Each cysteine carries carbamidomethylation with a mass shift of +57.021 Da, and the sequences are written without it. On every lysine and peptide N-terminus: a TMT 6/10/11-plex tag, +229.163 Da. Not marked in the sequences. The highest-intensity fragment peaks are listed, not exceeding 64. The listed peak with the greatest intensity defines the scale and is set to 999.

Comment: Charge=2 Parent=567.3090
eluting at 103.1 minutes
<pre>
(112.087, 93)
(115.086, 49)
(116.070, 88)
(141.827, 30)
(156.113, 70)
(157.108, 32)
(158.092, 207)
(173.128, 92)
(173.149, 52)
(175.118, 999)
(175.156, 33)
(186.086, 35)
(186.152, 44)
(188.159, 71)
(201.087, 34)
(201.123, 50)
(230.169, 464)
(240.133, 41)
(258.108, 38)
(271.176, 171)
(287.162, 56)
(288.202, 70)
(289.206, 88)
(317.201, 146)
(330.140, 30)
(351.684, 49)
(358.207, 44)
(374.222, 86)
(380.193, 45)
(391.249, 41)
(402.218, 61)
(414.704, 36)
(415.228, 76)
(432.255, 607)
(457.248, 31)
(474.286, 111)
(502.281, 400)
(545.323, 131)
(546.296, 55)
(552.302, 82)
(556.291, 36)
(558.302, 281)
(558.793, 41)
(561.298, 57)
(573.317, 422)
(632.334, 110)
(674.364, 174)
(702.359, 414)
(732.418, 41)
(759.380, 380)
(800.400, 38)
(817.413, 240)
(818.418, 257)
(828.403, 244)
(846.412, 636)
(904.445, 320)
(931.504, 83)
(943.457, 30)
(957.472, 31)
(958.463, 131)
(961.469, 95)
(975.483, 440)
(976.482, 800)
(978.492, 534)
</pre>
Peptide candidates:
1. SGQAEGSIR - firm
PTMs: only the fixed ones; Formula: C43[13C]4H81N14[15N]O17; Intensity explained: 67%; Backbone bonds with an ion: 8 of 8; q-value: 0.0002; Protein: Uncharacterized protein (CHLRE_16g656200v5, A0A2K3CT72); Protein positions: 20-28; Protein's organism: Chlamydomonas reinhardtii
Assigned peaks:
<pre>
(112.087, 93) imm. R-17
(115.086, 49) unassigned
(116.070, 88) unassigned
(141.827, 30) unassigned
(156.113, 70) unassigned
(157.108, 32) y1-18
(158.092, 207) y1-17
(173.128, 92) int. SI-28
(173.149, 52) unassigned
(175.118, 999) y1
(175.156, 33) unassigned
(186.086, 35) int. GQ
(186.152, 44) unassigned
(188.159, 71) unassigned
(201.087, 34) int. AE
(201.123, 50) int. SI
(230.169, 464) intact tag
(240.133, 41) unassigned
(258.108, 38) int. AEG
(271.176, 171) y2-17
(287.162, 56) unassigned
(288.202, 70) y2
(289.206, 88) a1
(317.201, 146) b1
(330.140, 30) unassigned
(351.684, 49) unassigned
(358.207, 44) y3-17
(374.222, 86) b2
(380.193, 45) unassigned
(391.249, 41) unassigned
(402.218, 61) unassigned
(414.704, 36) unassigned
(415.228, 76) y4-17
(432.255, 607) y4
(457.248, 31) unassigned
(474.286, 111) a3
(502.281, 400) b3
(545.323, 131) a4
(546.296, 55) unassigned
(552.302, 82) unassigned
(556.291, 36) b4-17
(558.302, 281) precursor-18^2
(558.793, 41) precursor-17^2
(561.298, 57) y5
(573.317, 422) b4
(632.334, 110) y6
(674.364, 174) a5
(702.359, 414) b5
(732.418, 41) unassigned
(759.380, 380) b6
(800.400, 38) unassigned
(817.413, 240) y8
(818.418, 257) a7
(828.403, 244) b7-18
(846.412, 636) b7
(904.445, 320) unassigned
(931.504, 83) unassigned
(943.457, 30) unassigned
(957.472, 31) unassigned
(958.463, 131) unassigned
(961.469, 95) unassigned
(975.483, 440) unassigned
(976.482, 800) unassigned
(978.492, 534) unassigned
</pre>

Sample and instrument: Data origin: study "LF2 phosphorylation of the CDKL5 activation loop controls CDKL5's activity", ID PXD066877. Species sampled: Chlamydomonas reinhardtii. Recorded for this sample: method: TMT 6-plex, Q Exactive Plus. Protein cleavage by trypsin. For these spectra the fragmentation method was HCD.